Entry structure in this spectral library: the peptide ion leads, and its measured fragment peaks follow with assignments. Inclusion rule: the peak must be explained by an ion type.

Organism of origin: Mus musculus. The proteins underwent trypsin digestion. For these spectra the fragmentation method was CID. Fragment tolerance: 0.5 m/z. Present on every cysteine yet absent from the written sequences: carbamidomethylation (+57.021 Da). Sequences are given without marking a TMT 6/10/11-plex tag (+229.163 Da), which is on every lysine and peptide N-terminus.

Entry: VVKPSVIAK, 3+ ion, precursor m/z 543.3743
329.1, 15.3 (b1); 376.2, 21.0 (y1); 393.2, 69.2 (b3++)
430.2, 10.6 (y2-NH3); 447.4, 34.5 (y2); 485.4, 14.5 (b5++)
534.7, 100.0 (b6++); 537.3, 79.9 (prec-H2O+++); 560.2, 32.1 (y3)
591.3, 42.2 (b7++); 600.7, 19.6 (y7++); 617.8, 8.3 (b8-H2O++)
626.9, 33.7 (b8++); 650.4, 38.4 (y8++); 843.3, 35.5 (y6)
Match probability: 99%

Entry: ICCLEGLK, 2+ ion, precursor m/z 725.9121
315.2, 21.3 (a1); 343.2, 41.0 (b1); 376.2, 59.5 (y1)
377.2, 18.7 (y1 iso1); 489.2, 11.6 (y2); 503.1, 19.9 (b2)
546.2, 100.0 (y3); 635.3, 6.5 (a3); 658.3, 7.8 (y4-NH3)
663.1, 17.3 (b3); 675.2, 27.7 (y4); 748.2, 7.1 (a4)
776.2, 13.9 (b4); 788.3, 14.4 (y5); 905.2, 48.3 (b5)
948.2, 12.3 (y6); 962.2, 12.3 (b6); 1075.3, 14.4 (b7)
1108.3, 29.0 (y7)
Match probability: 99%

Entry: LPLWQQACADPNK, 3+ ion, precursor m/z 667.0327
294.3, 42.6 (y3++); 343.2, 19.1 (b1); 351.8, 7.4 (y4++)
376.2, 14.0 (y1); 434.3, 6.4 (b5++); 467.2, 10.3 (y6++)
490.3, 10.3 (y2); 498.4, 17.7 (b6++); 502.9, 11.1 (y7++)
534.0, 81.2 (b7++); 553.4, 12.6 (b3); 566.9, 11.6 (y8++)
587.3, 98.6 (y3); 588.3, 24.8 (y3 iso1); 614.0, 56.6 (b8++)
649.6, 100.0 (b9++); 661.2, 26.5 (prec-H2O+++); 702.2, 48.1 (y4)
703.3, 14.1 (y4 iso1); 707.0, 52.3 (b10++); 739.3, 15.1 (b4)
740.3, 8.3 (b4 iso1); 755.7, 5.8 (b11++); 773.2, 19.8 (y5)
867.4, 13.3 (b5); 868.4, 6.4 (b5 iso1); 933.2, 18.2 (y6)
934.3, 8.6 (y6 iso1); 995.4, 8.2 (b6); 996.6, 5.9 (b6 iso1)
1066.5, 14.2 (b7); 1067.5, 8.7 (b7 iso1); 1412.5, 10.9 (b10)
1413.6, 11.6 (b10 iso1)
Match probability: 99%

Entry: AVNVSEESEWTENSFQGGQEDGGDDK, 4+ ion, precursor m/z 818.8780
376.3, 66.0 (y1); 491.3, 100.0 (y2); 606.2, 69.5 (y3)
663.2, 38.9 (y4); 720.3, 64.8 (y5); 721.3, 29.6 (y5 iso1)
835.3, 40.6 (y6); 896.6, 52.6 (b14++); 957.1, 55.5 (y16++)
961.0, 72.5 (b15-H2O++); 964.3, 22.3 (y7); 1050.2, 22.8 (y17++)
1174.5, 37.9 (b9); 1175.4, 35.2 (b9 iso1)
Match probability: 99%

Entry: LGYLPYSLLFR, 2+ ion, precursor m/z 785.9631
343.3, 24.1 (b1); 400.2, 14.5 (b2); 535.1, 10.8 (a3)
563.2, 62.4 (b3); 648.2, 17.9 (a4); 676.3, 87.9 (b4)
776.7, 35.3 (prec-H2O++); 895.4, 100.0 (y7); 936.3, 12.3 (b6)
1008.4, 38.5 (y8); 1009.4, 8.8 (y8 iso1); 1023.4, 11.1 (b7)
1136.4, 15.1 (b8); 1171.4, 14.5 (y9); 1228.5, 71.6 (y10)
1229.5, 19.1 (y10 iso1); 1249.5, 25.0 (b9); 1396.7, 25.0 (b10)
Match probability: 99%